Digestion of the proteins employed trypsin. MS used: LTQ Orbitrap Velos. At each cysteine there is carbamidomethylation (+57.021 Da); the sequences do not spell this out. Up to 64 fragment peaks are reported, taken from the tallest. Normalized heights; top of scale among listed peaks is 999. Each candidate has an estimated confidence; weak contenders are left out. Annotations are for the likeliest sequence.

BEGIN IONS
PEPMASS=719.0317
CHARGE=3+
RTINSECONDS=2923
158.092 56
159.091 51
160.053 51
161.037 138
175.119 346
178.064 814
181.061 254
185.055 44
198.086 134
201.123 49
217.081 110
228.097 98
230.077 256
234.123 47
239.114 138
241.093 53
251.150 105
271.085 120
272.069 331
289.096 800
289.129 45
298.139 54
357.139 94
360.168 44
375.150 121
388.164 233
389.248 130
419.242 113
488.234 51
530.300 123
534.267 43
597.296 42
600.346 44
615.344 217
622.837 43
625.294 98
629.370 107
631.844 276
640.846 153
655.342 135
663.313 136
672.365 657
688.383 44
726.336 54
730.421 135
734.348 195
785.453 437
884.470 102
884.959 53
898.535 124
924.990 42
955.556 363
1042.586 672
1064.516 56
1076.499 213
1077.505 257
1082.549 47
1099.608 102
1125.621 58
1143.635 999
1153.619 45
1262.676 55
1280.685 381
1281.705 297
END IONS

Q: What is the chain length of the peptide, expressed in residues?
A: It contains 20 residues.

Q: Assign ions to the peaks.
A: 175.12 -> y(1) | 389.25 -> y(3) | 615.34 -> y(5) | 672.37 -> y(6) | 785.45 -> y(7) | 898.54 -> y(8) | 955.56 -> y(9) | 1042.59 -> y(10) | 1143.64 -> y(11) | 1280.69 -> y(12) | 640.85 -> y(12)^2 | 884.47 -> y(17)^2 | 289.10 -> b(2) | 388.16 -> b(3) | 158.09 -> y(1)-NH3 | 655.34 -> y(6)-NH3 | 1125.62 -> y(11)-H2O | 1262.68 -> y(12)-H2O | 631.84 -> y(12)-H2O^2 | 688.38 -> y(13)-H2O^2 | 924.99 -> y(18)-H2O^2 | 271.09 -> b(2)-H2O | 272.07 -> b(2)-NH3 | 360.17 -> a(3) | 217.08 -> internal SE | 239.11 -> internal HT | 251.15 -> internal LH | 375.15 -> internal SASE

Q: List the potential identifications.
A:
#1 CQVSASELHTSGILGPETLR (0.99)

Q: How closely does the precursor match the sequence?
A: theoretical_mz=719.0319; error=-0.3 ppm.

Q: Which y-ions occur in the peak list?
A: y1, y3, y5, y6, y7, y8, y9, y10, y11, y12 and y17.

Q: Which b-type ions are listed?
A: b2 and b3.

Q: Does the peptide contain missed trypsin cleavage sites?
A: Missed sites: 0.